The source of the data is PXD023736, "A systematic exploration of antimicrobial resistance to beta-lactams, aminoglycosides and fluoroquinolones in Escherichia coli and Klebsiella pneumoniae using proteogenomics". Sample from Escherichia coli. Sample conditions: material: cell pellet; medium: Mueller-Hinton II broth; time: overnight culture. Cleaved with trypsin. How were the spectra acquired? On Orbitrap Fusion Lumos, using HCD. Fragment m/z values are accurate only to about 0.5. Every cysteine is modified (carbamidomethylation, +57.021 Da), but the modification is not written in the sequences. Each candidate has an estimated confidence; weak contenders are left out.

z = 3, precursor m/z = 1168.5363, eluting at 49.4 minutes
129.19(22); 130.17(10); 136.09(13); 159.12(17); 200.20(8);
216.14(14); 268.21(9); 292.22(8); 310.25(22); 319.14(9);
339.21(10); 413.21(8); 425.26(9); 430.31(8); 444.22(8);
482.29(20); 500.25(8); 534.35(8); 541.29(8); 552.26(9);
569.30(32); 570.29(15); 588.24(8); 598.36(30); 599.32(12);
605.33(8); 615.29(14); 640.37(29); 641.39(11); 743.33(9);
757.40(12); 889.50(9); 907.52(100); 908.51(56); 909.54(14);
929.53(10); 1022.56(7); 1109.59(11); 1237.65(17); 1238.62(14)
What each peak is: y2 +YK at 310.25, y3 +D at 425.26, y4 +G at 482.29, y5 +S at 569.30, y6 +A at 640.37, y9 +PGL at 907.52, y10 +D at 1022.56, y11 +S at 1109.59, y13 +GA at 1237.65, b2 +SQ at 216.14, b5 +GNM[Oxidation] at 534.35, b6 +A at 605.33, y1-H2O at 129.19, y2-H2O at 292.22, y5-NH3 at 552.26, y9-H2O at 889.50, b6-NH3 at 588.24, imm Y at 136.09, imm W at 159.12, y5 M+1 at 570.29, y6 M+1 at 641.39, y9 M+1 at 908.51, y13 M+1 at 1238.62
Possible sequences: {"SQGNM[Oxidation]AVTYKPLSDSDWQELGASDPGLASGDYK": 0.90}
Calculated monoisotopic mass: 3502.5835 Da; Share of listed intensity explained: 71%; Species: Escherichia coli; Order taken from the database: S1-Q2, G3-M5, V7-L20, G21-A22, P25-L27, Y32-K33